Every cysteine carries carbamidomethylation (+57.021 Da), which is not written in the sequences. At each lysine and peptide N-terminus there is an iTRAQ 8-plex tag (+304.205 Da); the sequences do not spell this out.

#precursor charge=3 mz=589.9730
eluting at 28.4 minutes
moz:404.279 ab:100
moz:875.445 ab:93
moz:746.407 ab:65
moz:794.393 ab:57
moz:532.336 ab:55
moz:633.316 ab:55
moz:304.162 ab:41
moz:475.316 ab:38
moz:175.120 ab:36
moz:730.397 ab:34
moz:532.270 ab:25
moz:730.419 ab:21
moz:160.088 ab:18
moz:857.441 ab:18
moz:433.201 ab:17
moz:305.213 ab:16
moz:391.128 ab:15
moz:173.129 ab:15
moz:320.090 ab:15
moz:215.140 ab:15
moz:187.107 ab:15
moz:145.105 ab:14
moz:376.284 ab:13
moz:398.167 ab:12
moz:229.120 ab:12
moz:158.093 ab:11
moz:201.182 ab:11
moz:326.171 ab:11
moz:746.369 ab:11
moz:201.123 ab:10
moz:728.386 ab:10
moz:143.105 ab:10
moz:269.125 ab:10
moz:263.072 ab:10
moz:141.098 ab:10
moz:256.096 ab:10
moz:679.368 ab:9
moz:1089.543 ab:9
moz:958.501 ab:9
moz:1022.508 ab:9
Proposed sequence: VAGM(ox)DVELTVEER 0.99
Molecular formula: C67[13C]7H126N19[15N]O27S | Bonds covered: 12 of 12 | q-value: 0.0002 | From protein: 14-3-3 protein epsilon (Ywhae, P62259) | Location: 30-42 | Order not shown by the fragments: none
Assigned peaks: b1 = 404.28, y7 = 875.45, y6 = 746.41, b5 = 794.39, b3 = 532.34, y5 = 633.32, y2 = 304.16, b2 = 475.32, y1 = 175.12, b5-CH4SO = 730.40, y4 = 532.27, y7-H2O = 857.44, y3 = 433.20, tag ion = 305.21, int(AGM(ox)D) = 391.13, int(TV-CO) = 173.13, int(GM(ox)D) = 320.09, int(LT) = 215.14, a1 = 376.28, int(VE) = 229.12, y1-NH3 = 158.09, int(TV) = 201.12, y6-H2O = 728.39, b4 = 679.37, y9 = 1089.54, b7 = 1022.51

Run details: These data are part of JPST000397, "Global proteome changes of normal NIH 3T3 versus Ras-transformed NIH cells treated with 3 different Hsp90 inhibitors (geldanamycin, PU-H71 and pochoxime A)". Sample origin: Mus musculus. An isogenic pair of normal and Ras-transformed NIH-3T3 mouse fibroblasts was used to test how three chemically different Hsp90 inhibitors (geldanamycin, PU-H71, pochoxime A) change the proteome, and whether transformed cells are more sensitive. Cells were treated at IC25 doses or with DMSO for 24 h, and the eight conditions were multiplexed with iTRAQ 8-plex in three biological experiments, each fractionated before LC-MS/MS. Experimental condition: material: cultured fibroblast cells; time: 24 h treatment; medium: DMEM with 10% fetal bovine serum; mixed in run: normal NIH-3T3 and Ras-transformed NIH-3T3 cells treated with vehicle (DMSO), geldanamycin, PU-H71 or pochoxime A. Cleaved with trypsin. The instrument was TripleTOF 5600.